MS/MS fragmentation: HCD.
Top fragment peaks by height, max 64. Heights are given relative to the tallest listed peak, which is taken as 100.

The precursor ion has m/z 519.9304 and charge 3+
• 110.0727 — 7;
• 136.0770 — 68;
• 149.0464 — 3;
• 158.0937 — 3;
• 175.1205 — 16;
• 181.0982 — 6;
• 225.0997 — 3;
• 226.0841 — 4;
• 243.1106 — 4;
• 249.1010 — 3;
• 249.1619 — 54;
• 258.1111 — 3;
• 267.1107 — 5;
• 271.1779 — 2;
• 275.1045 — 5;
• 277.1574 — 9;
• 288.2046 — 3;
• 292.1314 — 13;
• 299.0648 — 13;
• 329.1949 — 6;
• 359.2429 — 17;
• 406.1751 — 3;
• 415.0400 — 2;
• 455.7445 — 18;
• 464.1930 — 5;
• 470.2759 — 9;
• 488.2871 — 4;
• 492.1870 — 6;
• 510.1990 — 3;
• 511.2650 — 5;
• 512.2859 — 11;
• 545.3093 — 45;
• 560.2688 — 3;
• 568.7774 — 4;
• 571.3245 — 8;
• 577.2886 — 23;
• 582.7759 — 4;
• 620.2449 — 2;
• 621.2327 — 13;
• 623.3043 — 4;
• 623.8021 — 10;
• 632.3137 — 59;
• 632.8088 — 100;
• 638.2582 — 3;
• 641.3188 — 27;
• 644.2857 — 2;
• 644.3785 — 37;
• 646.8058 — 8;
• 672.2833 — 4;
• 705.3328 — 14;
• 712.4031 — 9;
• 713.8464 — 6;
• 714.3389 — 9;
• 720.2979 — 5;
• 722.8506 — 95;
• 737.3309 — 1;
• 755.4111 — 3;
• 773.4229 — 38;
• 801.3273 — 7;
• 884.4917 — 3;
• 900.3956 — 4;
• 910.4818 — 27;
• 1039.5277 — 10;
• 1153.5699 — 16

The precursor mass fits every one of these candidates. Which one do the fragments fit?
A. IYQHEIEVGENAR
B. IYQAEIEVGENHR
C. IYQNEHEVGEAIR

C (IYQNEHEVGEAIR).

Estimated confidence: almost certain
Peak assignments: 632.81 is y11-NH3 2+; 722.85 is y12 2+; 136.08 is Y immonium; 632.31 is y11-H2O 2+; 249.16 is a2; 545.31 is y5; 773.42 is y7; 644.38 is y6; 910.48 is y8; 641.32 is y11 2+; 577.29 is y10 2+; 455.74 is y8 2+; 359.24 is y3; 175.12 is y1; 1153.57 is y10; 292.13 is int(YQ); 1039.53 is y9; 470.28 is y4-H2O; 714.34 is y12-NH3 2+; 277.16 is b2; 110.07 is H immonium; 713.85 is y12-H2O 2+; 267.11 is int(EH); 511.27 is y9-H2O 2+; 568.78 is y10-NH3 2+; 488.29 is y4; 243.11 is int(QN); 249.10 is int(EH-H2O); 288.20 is y2; 755.41 is y7-H2O; 510.20 is int(NEHE); 406.18 is int(YQN); 258.11 is int(GEA); 158.09 is y1-NH3; 271.18 is y2-NH3